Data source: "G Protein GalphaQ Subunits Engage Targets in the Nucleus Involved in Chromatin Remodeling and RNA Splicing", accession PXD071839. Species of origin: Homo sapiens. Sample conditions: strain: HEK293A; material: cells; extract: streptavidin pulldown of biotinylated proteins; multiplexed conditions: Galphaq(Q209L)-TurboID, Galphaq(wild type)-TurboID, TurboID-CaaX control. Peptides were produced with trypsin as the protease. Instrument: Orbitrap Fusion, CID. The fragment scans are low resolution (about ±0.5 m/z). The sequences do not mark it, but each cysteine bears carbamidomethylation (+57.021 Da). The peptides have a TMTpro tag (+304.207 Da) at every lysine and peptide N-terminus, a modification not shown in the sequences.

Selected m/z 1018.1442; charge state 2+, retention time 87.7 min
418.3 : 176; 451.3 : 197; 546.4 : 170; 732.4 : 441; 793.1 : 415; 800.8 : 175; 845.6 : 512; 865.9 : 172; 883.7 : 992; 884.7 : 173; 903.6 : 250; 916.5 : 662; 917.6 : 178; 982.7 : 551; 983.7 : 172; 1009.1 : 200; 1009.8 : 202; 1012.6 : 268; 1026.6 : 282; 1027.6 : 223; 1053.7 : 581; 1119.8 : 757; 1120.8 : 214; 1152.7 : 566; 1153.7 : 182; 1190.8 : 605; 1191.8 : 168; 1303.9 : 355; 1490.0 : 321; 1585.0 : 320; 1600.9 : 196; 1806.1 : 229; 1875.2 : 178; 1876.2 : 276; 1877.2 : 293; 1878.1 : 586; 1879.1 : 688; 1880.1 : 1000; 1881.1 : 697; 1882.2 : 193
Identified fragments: 451.3 -> y1 +K, 883.7 -> y2 +K, 982.7 -> y3 +V, 1119.8 -> y4 +H, 1190.8 -> y5 +A, 1303.9 -> y6 +I, 1490.0 -> y8 +GE, 418.3 -> b1 +L, 546.4 -> b2 +Q, 732.4 -> b4 +GE, 845.6 -> b5 +I, 916.5 -> b6 +A, 1053.7 -> b7 +H, 1152.7 -> b8 +V, 1585.0 -> b9 +K, 793.1 -> b9 2+, 1600.9 -> y9-NH3, 1009.1 -> precursor-H2O 2+, 884.7 -> y2 isotope, 917.6 -> b6 isotope, 983.7 -> y3 isotope, 1120.8 -> y4 isotope, 1153.7 -> b8 isotope, 1191.8 -> y5 isotope
Best match: LQGEIAHVKK, probability 0.99
Modifications: only the fixed ones
Molecular formula: C74[13C]21H162N18[15N]6O23
Calculated mass: 2034.2771 Da
Cleavages seen: 8 of 9
Neutral mass: 2034.274 Da
Order not fixed by the main ion series: G3-E4